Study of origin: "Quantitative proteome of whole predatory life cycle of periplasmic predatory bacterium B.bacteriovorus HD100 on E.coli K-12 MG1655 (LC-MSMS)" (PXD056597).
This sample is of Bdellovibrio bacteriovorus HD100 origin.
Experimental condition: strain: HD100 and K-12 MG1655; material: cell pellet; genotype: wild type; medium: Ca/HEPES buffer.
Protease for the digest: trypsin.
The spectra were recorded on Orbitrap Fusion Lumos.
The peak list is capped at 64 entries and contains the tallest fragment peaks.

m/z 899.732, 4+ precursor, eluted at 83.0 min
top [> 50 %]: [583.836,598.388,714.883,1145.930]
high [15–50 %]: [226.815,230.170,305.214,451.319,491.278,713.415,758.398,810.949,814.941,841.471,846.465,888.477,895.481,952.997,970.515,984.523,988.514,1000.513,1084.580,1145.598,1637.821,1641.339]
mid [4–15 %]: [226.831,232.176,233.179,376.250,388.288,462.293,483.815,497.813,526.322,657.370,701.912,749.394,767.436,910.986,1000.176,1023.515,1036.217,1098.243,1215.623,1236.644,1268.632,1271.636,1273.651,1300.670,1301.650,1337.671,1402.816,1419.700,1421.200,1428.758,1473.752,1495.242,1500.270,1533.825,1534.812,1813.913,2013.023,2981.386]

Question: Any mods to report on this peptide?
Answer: Yes, this peptide carries a TMTpro tag on the N-terminus, a TMTpro tag on K3, a TMTpro tag on K16 and a TMTpro tag on K21.

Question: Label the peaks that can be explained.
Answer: 451.32 (y1+ +K[+304.2071]); 598.39 (y2+ +F); 713.42 (y3+ +D); 841.47 (y4+ +Q); 970.52 (y5+ +E); 1402.82 (y6+ +K[+304.2071]); 701.91 (y6++); 767.44 (y7++ +M); 810.95 (y8++ +S); 846.47 (y9++ +A); 910.99 (y10++ +E); 984.52 (y11++ +F); 1084.58 (y13++ +SL); 1215.62 (y15++ +FD); 1301.65 (y17++ +GD); 376.25 (b1+ +[+304.2071]-A); 491.28 (b2+ +D); 462.29 (b3++ +K[+304.2071]); 497.81 (b4++ +A); 526.32 (b5++ +G); 583.84 (b6++ +D); 657.37 (b7++ +F); 1428.76 (b8+ +D); 714.88 (b8++); 758.40 (b9++ +S); 814.94 (b10++ +L); 888.48 (b11++ +F); 953.00 (b12++ +E); 988.51 (b13++ +A); 1000.18 (b19+++); 749.39 (b9-H2O++); 1023.52 (b14-NH3++); 895.48 (p-NH3++++); 305.21 (cleaved tag); 1000.51 (b19+++ 13C)

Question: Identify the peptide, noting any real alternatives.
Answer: [+304.2071]-ADK[+304.2071]AGDFDSLFEASMK[+304.2071]EQDFK[+304.2071]
Match probability: 0.99
Could also be: none close

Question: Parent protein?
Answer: Small ribosomal subunit protein bS1 (rpsA, Q6MP05), residues 33 to 53.